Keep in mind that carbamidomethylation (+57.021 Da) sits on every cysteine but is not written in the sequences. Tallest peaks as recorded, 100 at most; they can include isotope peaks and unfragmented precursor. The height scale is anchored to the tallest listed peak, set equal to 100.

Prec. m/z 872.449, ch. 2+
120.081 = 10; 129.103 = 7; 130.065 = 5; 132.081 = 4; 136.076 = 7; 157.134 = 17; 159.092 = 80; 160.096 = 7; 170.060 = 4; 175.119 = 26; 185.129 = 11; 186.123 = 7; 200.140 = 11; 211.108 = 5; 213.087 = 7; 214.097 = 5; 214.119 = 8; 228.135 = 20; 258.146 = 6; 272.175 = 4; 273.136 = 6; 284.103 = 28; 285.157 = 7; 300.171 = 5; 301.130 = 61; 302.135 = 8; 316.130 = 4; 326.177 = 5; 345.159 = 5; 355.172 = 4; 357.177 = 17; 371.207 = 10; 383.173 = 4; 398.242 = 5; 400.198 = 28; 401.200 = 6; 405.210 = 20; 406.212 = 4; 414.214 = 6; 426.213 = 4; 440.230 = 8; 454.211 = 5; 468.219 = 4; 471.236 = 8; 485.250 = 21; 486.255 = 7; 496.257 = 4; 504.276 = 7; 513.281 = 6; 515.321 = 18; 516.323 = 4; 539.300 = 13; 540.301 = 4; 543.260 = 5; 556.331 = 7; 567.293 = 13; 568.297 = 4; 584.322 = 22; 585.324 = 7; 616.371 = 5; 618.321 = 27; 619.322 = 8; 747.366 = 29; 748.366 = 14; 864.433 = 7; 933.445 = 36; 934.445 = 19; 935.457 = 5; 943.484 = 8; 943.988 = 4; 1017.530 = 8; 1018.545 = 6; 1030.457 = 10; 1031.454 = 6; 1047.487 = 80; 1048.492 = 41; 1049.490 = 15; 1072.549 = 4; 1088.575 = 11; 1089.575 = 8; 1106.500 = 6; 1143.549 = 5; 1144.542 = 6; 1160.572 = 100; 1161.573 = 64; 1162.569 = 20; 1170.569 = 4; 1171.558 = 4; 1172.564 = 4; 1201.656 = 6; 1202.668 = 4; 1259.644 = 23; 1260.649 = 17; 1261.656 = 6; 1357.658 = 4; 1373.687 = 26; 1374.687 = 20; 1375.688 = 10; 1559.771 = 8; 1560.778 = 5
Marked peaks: 175.119 = y1 +R | 405.210 = y3 +TE | 504.276 = y4 +V | 618.321 = y5 +N | 747.366 = y6 +E | 933.445 = y7 +W | 1047.487 = y8 +N | 1160.572 = y9 +I | 1259.644 = y10 +V | 1373.687 = y11 +N | 1559.771 = y12 +W | 185.129 = b2 +AI | 371.207 = b3 +W | 485.250 = b4 +N | 584.322 = b5 +V | 1030.457 = y8-NH3 | 1143.549 = y9-NH3 | 468.219 = b4-NH3 | 567.293 = b5-NH3 | 157.134 = a2 | 186.123 = internal NV-CO | 200.140 = internal IN-CO | 214.119 = internal NV | 228.135 = internal IN | 272.175 = internal IW-CO | 273.136 = internal WN-CO | 300.171 = internal IW | 301.130 = internal WN | 316.130 = internal WE | 400.198 = internal WNV | 414.214 = internal IWN | 513.281 = internal IWNV | 543.260 = internal INWE | 159.092 = imm(W) | 160.096 = imm(W) isotope | 302.135 = internal WN isotope | 401.200 = internal WNV isotope | 406.212 = y3 isotope | 486.255 = b4 isotope | 568.297 = b5-NH3 isotope | 585.324 = b5 isotope | 619.322 = y5 isotope | 748.366 = y6 isotope | 934.445 = y7 isotope | 1031.454 = y8-NH3 isotope | 1048.492 = y8 isotope | 1049.490 = y8 2nd isotope | 1161.573 = y9 isotope | 1162.569 = y9 2nd isotope | 1260.649 = y10 isotope | 1261.656 = y10 2nd isotope | 1374.687 = y11 isotope | 1375.688 = y11 2nd isotope | 1560.778 = y12 isotope
Best match: AIWNVINWENVTER
Probability: 99%
Alternative assignments: nothing close
PTMs: none; Theoretical neutral mass: 1742.8740 Da; Bonds covered: 11 of 13; Observed mass: 1742.883 Da

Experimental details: The sample analysed here came from Sus scrofa domesticus. Experimental condition: material: decellularized heart extracellular matrix hydrogel. Proteolysis was carried out with trypsin. The spectra come from Q Exactive HF, and fragmentation was by HCD.